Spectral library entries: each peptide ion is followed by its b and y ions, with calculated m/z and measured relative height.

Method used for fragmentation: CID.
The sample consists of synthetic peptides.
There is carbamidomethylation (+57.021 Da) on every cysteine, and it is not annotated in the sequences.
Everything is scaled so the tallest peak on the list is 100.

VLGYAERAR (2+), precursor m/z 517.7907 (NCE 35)
175.119 23 y(1)
213.160 23 b(2)
246.156 19 y(2)
266.154 1 y(4)(2+)
270.181 17 b(3)
301.672 6 y(5)(2+)
383.204 20 y(6)(2+)
395.216 5 b(7)(2+)
402.257 58 y(3)
411.714 100 y(7)(2+)
433.245 7 b(4)
468.257 63 y(8)(2+)
504.282 10 b(5)
531.300 13 y(4)
602.337 29 y(5)
633.324 10 b(6)
765.400 8 y(6)
789.425 19 b(7)
822.422 48 y(7)
860.462 37 b(8)
935.506 4 y(8)

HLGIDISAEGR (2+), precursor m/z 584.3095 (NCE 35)
175.119 1 y(1)
232.140 5 y(2)
251.150 32 b(2)
268.645 1 b(5)(2+)
308.172 3 b(3)
316.672 1 y(6)(2+)
361.183 1 y(3)
421.256 8 b(4)
430.727 1 y(8)(2+)
432.220 2 y(4)
459.238 1 y(9)(2+)
468.743 1 b(9)(2+)
515.780 3 y(10)(2+)
519.252 8 y(5)
536.283 11 b(5)
632.336 17 y(6)
649.367 4 b(6)
736.399 1 b(7)
747.363 20 y(7)
807.436 1 b(8)
860.447 8 y(8)
917.469 100 y(9)
936.479 10 b(9)
993.500 1 b(10)
1030.553 16 y(10)

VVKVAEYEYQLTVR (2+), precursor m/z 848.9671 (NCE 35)
274.187 2 y(2)
327.239 7 b(3)
375.235 9 y(3)
395.229 1 b(7)(2+)
426.307 30 b(4)
488.319 12 y(4)
497.345 9 b(5)
536.277 1 y(8)(2+)
541.282 1 b(9)(2+)
605.311 1 b(10)(2+)
616.378 14 y(5)
626.387 17 b(6)
636.317 1 y(10)(2+)
712.377 1 b(12)(2+)
749.899 99 y(12)(2+)
779.441 35 y(6)
789.451 11 b(7)
799.433 9 y(13)(2+)
908.484 36 y(7)
918.493 11 b(8)
1071.547 66 y(8)
1081.556 7 b(9)
1200.589 46 y(9)
1209.615 7 b(10)
1271.627 100 y(10)
1322.699 9 b(11)
1370.695 49 y(11)
1423.747 3 b(12)
1498.790 4 y(12)
1522.815 4 b(13)
1597.858 1 y(13)

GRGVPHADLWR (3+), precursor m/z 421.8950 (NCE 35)
136.079 1 b(3)(2+)
175.119 4 y(1)
181.103 1 y(2)(2+)
214.130 1 b(2)
234.140 14 b(5)(2+)
237.645 1 y(3)(2+)
271.151 2 b(3)
295.158 1 y(4)(2+)
302.669 96 b(6)(2+)
330.677 1 y(5)(2+)
338.188 27 b(7)(2+)
361.198 7 y(2)
370.220 17 b(4)
395.701 24 b(8)(2+)
399.206 3 y(6)(2+)
447.733 9 y(7)(2+)
452.243 9 b(9)(2+)
467.272 12 b(5)
474.282 26 y(3)
497.267 1 y(8)(2+)
525.778 3 y(9)(2+)
545.283 4 b(10)(2+)
589.309 51 y(4)
603.828 1 y(10)(2+)
604.331 5 b(6)
660.346 100 y(5)
675.369 1 b(7)
790.395 1 b(8)
797.405 4 y(6)
894.458 1 y(7)
903.480 1 b(9)
1050.548 1 y(9)

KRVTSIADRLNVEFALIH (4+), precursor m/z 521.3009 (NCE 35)
156.077 12 y(1)
191.455 2 b(5)(3+)
227.145 2 y(4)(2+)
229.150 3 b(6)(3+)
243.163 8 b(4)(2+)
252.829 1 b(7)(3+)
269.161 14 y(2)
285.203 1 b(2)
286.679 3 b(5)(2+)
291.171 1 b(8)(3+)
300.679 14 y(5)(2+)
343.205 10 b(9)(3+)
343.221 10 b(6)(2+)
365.200 5 y(6)(2+)
378.740 4 b(7)(2+)
380.900 1 b(10)(3+)
382.245 13 y(3)
384.272 1 b(3)
404.568 1 y(10)(3+)
414.734 4 y(7)(2+)
418.914 17 b(11)(3+)
436.253 3 b(8)(2+)
442.910 10 y(11)(3+)
451.937 27 b(12)(3+)
453.282 34 y(4)
466.589 3 y(12)(3+)
494.951 60 b(13)(3+)
504.284 12 y(13)(3+)
528.298 1 y(9)(2+)
543.974 17 b(14)(3+)
566.977 2 y(15)(3+)
567.653 17 b(15)(3+)
572.352 3 b(5)
600.000 4 y(16)(3+)
600.350 76 y(5)
605.348 8 b(16)(3+)
606.348 4 y(10)(2+)
627.867 45 b(11)(2+)
652.034 6 y(17)(3+)
663.862 25 y(11)(2+)
677.402 32 b(12)(2+)
685.436 4 b(6)
699.380 100 y(12)(2+)
729.393 14 y(6)
741.923 50 b(13)(2+)
755.922 8 y(13)(2+)
756.473 8 b(7)
799.438 4 y(14)(2+)
815.457 14 b(14)(2+)
828.461 3 y(7)
850.976 34 b(15)(2+)
871.500 1 b(8)
899.497 2 y(16)(2+)
907.518 48 b(16)(2+)
942.504 1 y(8)
1027.601 1 b(9)
1055.588 1 y(9)